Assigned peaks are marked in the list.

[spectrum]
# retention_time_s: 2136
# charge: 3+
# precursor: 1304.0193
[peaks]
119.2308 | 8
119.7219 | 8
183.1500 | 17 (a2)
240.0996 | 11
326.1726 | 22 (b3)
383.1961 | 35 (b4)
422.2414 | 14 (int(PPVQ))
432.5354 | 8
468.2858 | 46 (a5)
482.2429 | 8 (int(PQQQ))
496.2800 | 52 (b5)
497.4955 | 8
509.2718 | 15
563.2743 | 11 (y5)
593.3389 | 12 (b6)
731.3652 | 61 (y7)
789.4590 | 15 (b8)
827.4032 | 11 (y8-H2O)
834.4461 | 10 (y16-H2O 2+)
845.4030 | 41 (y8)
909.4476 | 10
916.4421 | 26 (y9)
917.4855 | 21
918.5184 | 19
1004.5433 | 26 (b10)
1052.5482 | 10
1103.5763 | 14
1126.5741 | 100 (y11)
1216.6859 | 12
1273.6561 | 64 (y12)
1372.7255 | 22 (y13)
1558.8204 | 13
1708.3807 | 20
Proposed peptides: {"PIDGLPPVQSPQQQLLQQQEQGQVFPLANPASEEAK": "probable, 90%"}
Modifications: none; Chemical formula: C172H273N47O57; Theoretical neutral mass: 3908.9908 Da; Error: +11.6 ppm; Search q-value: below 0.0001; Protein's organism: Acididesulfobacillus acetoxydans; Neutral mass: 3909.036 Da; Order not fixed by the main ion series: P1-D3, P7-V8, Q9-S10, P11-Q23, P26-L27, P30-A31, S32-K36

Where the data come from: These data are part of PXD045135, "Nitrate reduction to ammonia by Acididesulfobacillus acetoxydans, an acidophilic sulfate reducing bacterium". The analysed material came from Acididesulfobacillus acetoxydans. Conditions of this sample: strain: DSM 29876; material: cells; medium: anoxic basal medium with glycerol and yeast extract; time: mid-exponential phase; treatment: sulfate as electron acceptor (20 mM sulfate). The protease here was trypsin. Spectra from Orbitrap Exploris 480, fragmentation method HCD.